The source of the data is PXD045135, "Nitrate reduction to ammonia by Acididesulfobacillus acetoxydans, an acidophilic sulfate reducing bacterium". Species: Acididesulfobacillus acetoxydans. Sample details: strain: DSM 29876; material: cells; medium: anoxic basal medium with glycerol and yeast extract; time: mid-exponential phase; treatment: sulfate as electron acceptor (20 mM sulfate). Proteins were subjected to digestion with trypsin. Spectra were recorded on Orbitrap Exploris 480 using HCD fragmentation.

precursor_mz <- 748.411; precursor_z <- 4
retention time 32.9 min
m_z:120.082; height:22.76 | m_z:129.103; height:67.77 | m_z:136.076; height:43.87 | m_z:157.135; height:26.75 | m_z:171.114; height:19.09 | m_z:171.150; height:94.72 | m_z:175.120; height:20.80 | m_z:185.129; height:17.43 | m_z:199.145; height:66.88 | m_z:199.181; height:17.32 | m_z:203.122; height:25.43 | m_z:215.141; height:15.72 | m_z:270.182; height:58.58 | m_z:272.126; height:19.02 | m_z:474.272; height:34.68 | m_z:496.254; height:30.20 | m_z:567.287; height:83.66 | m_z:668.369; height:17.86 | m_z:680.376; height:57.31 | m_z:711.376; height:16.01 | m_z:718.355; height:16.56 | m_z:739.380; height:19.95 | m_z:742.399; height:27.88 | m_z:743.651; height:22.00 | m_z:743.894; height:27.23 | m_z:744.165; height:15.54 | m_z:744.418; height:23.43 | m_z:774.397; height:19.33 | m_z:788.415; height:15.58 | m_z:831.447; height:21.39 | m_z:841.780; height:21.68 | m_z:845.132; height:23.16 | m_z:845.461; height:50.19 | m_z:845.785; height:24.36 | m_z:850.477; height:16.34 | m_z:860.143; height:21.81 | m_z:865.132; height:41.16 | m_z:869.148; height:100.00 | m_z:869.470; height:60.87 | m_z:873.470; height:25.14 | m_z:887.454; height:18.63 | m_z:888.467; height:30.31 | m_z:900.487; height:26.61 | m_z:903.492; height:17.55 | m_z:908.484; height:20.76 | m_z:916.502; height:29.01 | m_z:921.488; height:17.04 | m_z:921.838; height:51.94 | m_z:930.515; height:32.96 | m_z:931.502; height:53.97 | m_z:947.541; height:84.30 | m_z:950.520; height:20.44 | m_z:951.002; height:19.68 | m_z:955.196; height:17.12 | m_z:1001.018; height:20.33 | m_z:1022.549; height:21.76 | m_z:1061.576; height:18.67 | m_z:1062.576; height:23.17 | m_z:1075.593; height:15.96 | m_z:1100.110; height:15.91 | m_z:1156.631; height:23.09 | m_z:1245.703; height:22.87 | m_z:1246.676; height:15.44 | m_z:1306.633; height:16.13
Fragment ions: 175.120 is y1 +R; 496.254 is y4 +SFS; 567.287 is y5 +A; 680.376 is y6 +I; 850.477 is y8 +GL; 947.541 is y9 +P; 474.272 is y9++; 1061.576 is y10 +N; 1245.703 is y12 +AL; 931.502 is y27+++; 199.145 is b2 +VV; 270.182 is b3 +A; 873.470 is b17++; 1022.549 is b20++ +ALN; 930.515 is y9-NH3; 1062.576 is b21-NH3++; 171.150 is a2; 744.165 is prec-NH3++++; 157.135 is internal AL-CO; 171.114 is internal VA; 185.129 is internal AL; 272.126 is internal EAA; 120.082 is immonium F; 136.076 is immonium Y; 744.418 is prec-NH3++++ iso1
Proposed peptide: VVALSGGYSRDEAAQKLALNPGLIASFSR [strong]
Theoretical neutral mass: 2989.5985 Da
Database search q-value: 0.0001
Protein's organism: Acididesulfobacillus acetoxydans